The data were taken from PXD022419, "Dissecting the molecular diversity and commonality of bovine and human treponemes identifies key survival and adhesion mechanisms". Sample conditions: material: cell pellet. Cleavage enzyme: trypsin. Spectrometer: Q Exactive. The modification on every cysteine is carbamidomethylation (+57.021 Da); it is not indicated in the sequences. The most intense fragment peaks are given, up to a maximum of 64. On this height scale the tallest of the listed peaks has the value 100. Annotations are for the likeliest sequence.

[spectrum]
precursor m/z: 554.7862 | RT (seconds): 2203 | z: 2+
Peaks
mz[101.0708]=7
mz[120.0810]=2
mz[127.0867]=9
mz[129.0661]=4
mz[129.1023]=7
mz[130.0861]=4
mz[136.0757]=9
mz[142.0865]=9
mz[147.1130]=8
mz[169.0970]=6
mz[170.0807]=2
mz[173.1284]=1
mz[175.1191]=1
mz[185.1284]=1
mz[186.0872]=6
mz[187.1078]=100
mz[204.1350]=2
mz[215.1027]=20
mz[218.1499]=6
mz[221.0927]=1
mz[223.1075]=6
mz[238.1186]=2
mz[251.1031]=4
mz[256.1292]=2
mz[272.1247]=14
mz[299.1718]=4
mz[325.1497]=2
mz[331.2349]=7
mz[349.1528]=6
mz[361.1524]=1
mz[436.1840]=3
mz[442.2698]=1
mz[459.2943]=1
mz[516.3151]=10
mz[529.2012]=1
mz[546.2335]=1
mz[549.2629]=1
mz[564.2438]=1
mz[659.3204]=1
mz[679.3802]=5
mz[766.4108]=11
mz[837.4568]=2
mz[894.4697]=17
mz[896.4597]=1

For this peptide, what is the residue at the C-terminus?
It is lysine (K).

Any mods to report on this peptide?
Modifications to report: none.

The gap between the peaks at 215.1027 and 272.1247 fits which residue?
The interval measures 57.0220 and matches glycine (G), residue mass 57.0215.

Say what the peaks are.
y1 147.1130; y2 218.1499; y3 331.2349; y4 459.2943; y5 516.3151; y6 679.3802; y7 766.4108; y9 894.4697; b2 215.1027; b3 272.1247; y1-H2O 129.1023; y1-NH3 130.0861; y4-NH3 442.2698; b4-H2O 325.1497; a2 187.1078; int(GA) 129.0661; int(LA) 185.1284; int(GQ) 186.0872; int(YG) 221.0927; int(SY-CO) 223.1075; int(SY) 251.1031; int(GQL) 299.1718; int(YGQ) 349.1528; int(SYGQ) 436.1840; imm Q 101.0708; imm Y 136.0757

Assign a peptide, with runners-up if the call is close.
DVGASYGQLAK, near certain, 99%

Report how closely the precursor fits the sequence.
Theoretical m/z = 554.7853, thus error = +1.6 ppm.